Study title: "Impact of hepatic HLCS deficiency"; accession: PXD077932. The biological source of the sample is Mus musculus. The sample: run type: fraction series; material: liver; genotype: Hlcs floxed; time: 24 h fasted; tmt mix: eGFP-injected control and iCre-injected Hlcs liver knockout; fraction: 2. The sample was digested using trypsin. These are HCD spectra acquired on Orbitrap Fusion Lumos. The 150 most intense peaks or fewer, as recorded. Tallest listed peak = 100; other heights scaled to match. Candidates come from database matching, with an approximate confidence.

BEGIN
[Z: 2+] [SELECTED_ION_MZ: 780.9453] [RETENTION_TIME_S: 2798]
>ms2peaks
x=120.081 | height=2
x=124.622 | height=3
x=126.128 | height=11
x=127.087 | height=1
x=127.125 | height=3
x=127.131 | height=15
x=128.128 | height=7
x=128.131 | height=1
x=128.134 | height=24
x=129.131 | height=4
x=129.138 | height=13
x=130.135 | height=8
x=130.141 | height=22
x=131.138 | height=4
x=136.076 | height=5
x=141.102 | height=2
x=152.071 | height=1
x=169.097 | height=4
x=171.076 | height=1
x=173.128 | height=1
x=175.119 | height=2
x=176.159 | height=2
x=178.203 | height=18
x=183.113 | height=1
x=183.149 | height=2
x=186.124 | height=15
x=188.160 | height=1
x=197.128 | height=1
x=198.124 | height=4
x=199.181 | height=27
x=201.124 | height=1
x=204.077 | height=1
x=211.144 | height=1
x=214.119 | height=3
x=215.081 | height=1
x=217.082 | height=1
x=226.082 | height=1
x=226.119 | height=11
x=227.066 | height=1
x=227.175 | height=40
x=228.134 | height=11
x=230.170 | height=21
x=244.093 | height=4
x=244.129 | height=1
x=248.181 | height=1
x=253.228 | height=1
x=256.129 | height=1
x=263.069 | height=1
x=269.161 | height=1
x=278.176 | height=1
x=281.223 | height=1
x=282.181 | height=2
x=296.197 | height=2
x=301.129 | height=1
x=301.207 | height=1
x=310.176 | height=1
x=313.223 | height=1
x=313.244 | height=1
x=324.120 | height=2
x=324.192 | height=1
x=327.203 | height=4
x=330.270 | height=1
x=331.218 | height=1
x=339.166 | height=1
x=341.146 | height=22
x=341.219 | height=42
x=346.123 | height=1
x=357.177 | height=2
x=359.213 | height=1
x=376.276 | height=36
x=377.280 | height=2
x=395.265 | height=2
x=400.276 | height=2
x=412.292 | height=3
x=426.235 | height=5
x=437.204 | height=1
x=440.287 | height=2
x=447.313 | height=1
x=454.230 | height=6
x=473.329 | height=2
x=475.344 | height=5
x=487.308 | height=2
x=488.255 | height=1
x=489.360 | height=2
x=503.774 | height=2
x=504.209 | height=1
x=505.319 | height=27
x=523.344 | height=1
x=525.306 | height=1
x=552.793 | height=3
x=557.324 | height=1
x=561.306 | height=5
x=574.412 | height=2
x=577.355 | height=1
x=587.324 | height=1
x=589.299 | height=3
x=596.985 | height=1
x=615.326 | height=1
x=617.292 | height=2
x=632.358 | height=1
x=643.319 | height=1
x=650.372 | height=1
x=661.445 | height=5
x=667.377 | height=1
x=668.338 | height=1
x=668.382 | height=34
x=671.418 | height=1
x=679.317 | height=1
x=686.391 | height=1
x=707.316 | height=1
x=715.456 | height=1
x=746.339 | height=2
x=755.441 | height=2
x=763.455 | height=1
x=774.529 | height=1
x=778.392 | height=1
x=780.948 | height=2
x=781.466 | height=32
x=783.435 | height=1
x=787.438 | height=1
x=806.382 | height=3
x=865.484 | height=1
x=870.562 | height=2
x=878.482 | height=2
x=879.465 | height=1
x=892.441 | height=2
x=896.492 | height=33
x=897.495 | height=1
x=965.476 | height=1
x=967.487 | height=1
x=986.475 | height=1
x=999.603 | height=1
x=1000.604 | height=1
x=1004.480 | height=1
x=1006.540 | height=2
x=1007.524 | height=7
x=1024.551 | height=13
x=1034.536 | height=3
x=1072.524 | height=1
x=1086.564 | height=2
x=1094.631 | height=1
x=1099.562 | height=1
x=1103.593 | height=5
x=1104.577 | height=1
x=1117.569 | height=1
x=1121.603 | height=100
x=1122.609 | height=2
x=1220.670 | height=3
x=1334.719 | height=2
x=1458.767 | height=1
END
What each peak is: 1121.60 y7, 341.22 b3, 227.18 b2, 376.28 y1, 668.38 y3, 896.49 y5, 505.32 y2, 199.18 a2, 128.13 reporter, 130.14 reporter, 341.15 int(PQD), 230.17 tag ion, 186.12 int(NV-CO), 127.13 reporter, 129.14 reporter, 1024.55 y6, 228.13 int(LN), 226.12 int(PQ), 126.13 reporter, 130.14 reporter, 1007.52 y6-NH3, 128.13 reporter, 454.23 int(PQDL), 1103.59 y7-H2O, 561.31 y7(2+), 136.08 immonium Y, 131.14 reporter, 198.12 int(PQ-CO), 244.09 int(QD), 129.13 reporter, 327.20 int(LNV), 412.29 a4, 214.12 int(NV), 552.79 y7-NH3(2+), 1220.67 y8, 127.13 reporter, 1006.54 y6-H2O, 1122.61 y7 13C, 440.29 b4, 617.29 int(PQDLY), 780.95 prec(2+), 487.31 y2-H2O, 357.18 int(QDL), 878.48 y5-H2O, 377.28 y1 13C, 1334.72 y9, 503.77 y6-H2O(2+), 746.34 int(PQDLYE), 313.22 a3, 197.13 int(VP), 324.19 b3-NH3, 879.47 y5-NH3, 763.46 y4-H2O, 650.37 y3-H2O, 1104.58 y7-NH3, 897.50 y5 13C, 128.13 reporter
Shortlist:
- ILNVPQDLYEK(tmt) | high
Monoisotopic mass: 1559.8762 Da
Matched intensity: 78%
Protein: Acetyl-CoA carboxylase 1 (Acaca, Q5SWU9)
Position in protein: 277-287
Protein's organism: Mus musculus
Observed mass: 1559.876 Da